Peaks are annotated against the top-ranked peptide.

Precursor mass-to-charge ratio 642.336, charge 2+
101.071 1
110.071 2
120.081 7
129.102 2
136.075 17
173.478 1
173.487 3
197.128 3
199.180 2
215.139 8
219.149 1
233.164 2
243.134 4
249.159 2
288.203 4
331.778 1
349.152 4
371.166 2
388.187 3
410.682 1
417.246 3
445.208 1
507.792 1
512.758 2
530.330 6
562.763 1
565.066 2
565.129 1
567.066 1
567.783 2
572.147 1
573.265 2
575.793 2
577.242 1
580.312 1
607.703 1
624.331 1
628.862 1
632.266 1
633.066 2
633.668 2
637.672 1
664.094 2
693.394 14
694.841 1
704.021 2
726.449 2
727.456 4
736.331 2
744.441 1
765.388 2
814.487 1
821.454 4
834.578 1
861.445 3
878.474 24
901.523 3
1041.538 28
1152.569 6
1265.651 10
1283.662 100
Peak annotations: 101.07 -> immonium Q, 136.08 -> immonium Y, 215.14 -> a2, 243.13 -> b2, 288.20 -> y2, 349.15 -> internal YGQ, 388.19 -> b3-18, 417.25 -> y3, 445.21 -> b4-18, 512.76 -> y8-17^2, 530.33 -> y4, 567.78 -> b9-18^2, 573.27 -> b5-18, 693.39 -> y5, 736.33 -> b6-18, 821.45 -> y6, 861.45 -> y7-17, 878.47 -> y7, 1041.54 -> y8, 1152.57 -> b9, 1283.66 -> parent
Leading candidate: ELYGQYLERL (very high)
Modifications: none | Chemical formula: C59H90N14O18 | Theoretical neutral mass: 1282.6558 Da | Explained intensity: 74% | Bonds covered: 8 of 9 | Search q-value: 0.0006 | Protein: Alpha/beta hydrolase domain-containing protein 17B (ABHD17B, Q5VST6) | Position in protein: 268-277 | Protein's organism: Homo sapiens | Observed mass: 1282.657 Da | Residues the ladder does not order: E1-L2

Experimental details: Sample from Homo sapiens. Sample details: run type: fraction series; strain: SK-N-MC expressing HLA-A*02:01; material: cells; health: Ewing sarcoma; treatment: untreated; extract: HLA class I peptides (bb7.2 immunoprecipitation); fraction: 7. No protease step here; the peptides were measured undigested. The instrument in this experiment was Orbitrap Fusion.